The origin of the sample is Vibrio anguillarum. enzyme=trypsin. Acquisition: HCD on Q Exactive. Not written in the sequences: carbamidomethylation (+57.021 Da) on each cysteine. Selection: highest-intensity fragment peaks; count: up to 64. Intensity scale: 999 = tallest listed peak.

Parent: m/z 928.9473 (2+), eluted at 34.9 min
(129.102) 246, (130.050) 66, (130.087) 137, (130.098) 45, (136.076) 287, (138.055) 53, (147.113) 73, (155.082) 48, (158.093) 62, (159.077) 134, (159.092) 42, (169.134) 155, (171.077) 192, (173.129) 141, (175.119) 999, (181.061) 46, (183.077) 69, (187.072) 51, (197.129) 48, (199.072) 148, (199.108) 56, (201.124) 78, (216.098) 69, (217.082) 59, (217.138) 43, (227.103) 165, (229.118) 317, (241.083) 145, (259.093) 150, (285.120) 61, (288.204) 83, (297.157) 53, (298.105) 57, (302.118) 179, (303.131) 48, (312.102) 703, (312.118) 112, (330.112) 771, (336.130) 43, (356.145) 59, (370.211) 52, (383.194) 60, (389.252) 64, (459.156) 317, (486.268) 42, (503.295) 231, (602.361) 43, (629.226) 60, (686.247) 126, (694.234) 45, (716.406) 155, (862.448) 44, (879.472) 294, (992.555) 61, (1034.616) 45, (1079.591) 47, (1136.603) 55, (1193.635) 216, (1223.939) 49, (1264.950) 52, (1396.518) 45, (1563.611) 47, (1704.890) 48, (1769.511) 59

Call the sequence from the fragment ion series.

The precursor is at m/z 928.9473, its charge is 2+, and its neutral mass is 1855.880 Da.

y ladder from the C-terminus, baseline water + proton = 19.018:
y1 175.119: +156.101 = R
y2 288.204: +113.085 = L/I
y3 389.252: +101.048 = T
y4 503.295: +114.043 = N
y5 602.361: +99.066 = V
y6 716.406: +114.045 = N
y7 879.472: +163.066 = Y
y8 992.555: +113.083 = L/I
y9 1079.591: +87.036 = S
y10 1136.603: +57.012 = G
y11 1193.635: +57.032 = G
Step from the last y ion to MH+: 663.25 = a stretch that the mass alone does not identify

These singly charged ions give only part of the sequence: (663.25 Da)GGSLYNVNTLR. Each L may be isoleucine.

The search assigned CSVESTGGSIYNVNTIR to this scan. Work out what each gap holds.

- C(+57.02)SVEST: calculated 663.253, observed 663.25
The peptide's calculated mass is 1855.873 Da.

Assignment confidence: 0.99
Peaks accounted for: 175.119 y1, 879.472 y7, 136.076 imm Y, 503.295 y4, 1193.635 y11, 716.406 y6, 288.204 y2, 216.098 int TGG, 389.252 y3, 158.093 y1-NH3, 992.555 y8, 1136.603 y10, 303.131 int STGG, 1079.591 y9, 862.448 y7-NH3, 602.361 y5, 486.268 y4-NH3